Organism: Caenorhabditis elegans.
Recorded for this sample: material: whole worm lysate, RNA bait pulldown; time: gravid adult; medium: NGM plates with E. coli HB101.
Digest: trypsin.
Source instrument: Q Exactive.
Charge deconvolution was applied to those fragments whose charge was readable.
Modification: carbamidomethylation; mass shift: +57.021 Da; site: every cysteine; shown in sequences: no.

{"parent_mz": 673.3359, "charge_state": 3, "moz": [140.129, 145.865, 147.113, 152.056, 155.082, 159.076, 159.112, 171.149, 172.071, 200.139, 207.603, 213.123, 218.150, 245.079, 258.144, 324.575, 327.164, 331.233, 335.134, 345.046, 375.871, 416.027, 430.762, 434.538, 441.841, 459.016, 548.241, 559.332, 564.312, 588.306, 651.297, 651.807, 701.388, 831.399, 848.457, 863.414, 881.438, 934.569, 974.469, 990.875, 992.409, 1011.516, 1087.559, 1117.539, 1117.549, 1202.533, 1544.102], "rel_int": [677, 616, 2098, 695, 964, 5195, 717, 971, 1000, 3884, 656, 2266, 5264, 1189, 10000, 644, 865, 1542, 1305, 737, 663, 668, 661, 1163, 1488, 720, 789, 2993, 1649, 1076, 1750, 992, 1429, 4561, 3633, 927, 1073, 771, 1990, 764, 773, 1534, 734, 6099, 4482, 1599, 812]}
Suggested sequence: TGVVSGDEVSIHYDPMIAK
Estimated probability: 0.99
Alternative assignments: none close
Elemental formula: C88H140N22O30S
Precursor mass error: +1.6 ppm
Protein: Methylcrotonoyl-CoA carboxylase subunit alpha, mitochondrial (mccc-1, O45430)
Location: 386-404
Interpreted peaks: 258.144 is b3+; 218.150 is y2+; 159.076 is b2+; 831.399 is y15++; 200.139 is y2-H2O+; 559.332 is y5+; 147.113 is y1+; 974.469 is y8+; 331.233 is y3+; 1087.559 is y9+